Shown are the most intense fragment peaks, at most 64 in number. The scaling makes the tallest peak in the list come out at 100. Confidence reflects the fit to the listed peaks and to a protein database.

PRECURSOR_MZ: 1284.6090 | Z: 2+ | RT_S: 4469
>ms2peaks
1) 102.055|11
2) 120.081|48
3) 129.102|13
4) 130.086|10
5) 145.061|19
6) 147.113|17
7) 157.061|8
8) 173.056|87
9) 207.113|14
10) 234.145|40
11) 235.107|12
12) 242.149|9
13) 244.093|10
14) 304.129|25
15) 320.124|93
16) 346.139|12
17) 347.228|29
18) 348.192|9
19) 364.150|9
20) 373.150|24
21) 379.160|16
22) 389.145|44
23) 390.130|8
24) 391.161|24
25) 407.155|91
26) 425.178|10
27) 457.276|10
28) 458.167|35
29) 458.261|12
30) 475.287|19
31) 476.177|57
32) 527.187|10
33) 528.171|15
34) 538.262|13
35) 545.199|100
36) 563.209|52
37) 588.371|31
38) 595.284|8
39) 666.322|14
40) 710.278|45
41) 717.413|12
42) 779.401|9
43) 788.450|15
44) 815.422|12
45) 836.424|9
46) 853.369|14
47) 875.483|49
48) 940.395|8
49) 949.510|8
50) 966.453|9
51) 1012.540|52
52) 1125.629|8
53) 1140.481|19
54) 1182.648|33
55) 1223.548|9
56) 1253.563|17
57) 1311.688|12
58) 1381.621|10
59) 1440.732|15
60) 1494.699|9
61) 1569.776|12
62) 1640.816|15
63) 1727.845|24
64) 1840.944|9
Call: [+43.0058]-EFSSSFLSAEEEGLHSAELQLSK
Match confidence: almost certain, 99%
Other candidates: none close
Mods: carbamylation on the N-terminus
Chemical formula: C111H170N28O42
Share of listed intensity explained: 70%
Bonds covered: 19 of 22
Protein's organism: Homo sapiens
Observed mass: 2567.203 Da
Order not fixed by the main ion series: S4-L7
Peak assignments: y1 at 147.113, y2 at 234.145, y3 at 347.228, y4 at 475.287, y5 at 588.371, y6 at 717.413, y7 at 788.450, y8 at 875.483, y9 at 1012.540, y10 at 1125.629, y11 at 1182.648, y12 at 1311.688, y13 at 1440.732, y14 at 1569.776, y15 at 1640.816, y16 at 1727.845, b1 at 173.056, b2 at 320.124, b3 at 407.155, y1-H2O at 129.102, y1-NH3 at 130.086, y4-H2O at 457.276, y4-NH3 at 458.261, b3-H2O at 389.145, b4-H2O at 476.177, b5-H2O at 563.209, b6-H2O at 710.278, a1 at 145.061, a3 at 379.160, internal FS-CO at 207.113, internal FS at 235.107, internal LQ at 242.149, internal SFL at 348.192, internal HSAE at 425.178, imm(E) at 102.055, imm(F) at 120.081

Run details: Organism(s): Homo sapiens. The sample: clinical group: histologically normal; time: adult; material: heart; extract: basic reversed-phase peptide fractionation; method: basic reversed-phase fractionation, LTQ Orbitrap Velos; fraction: 02. The sample was digested using trypsin. Note that fragmentation was by HCD.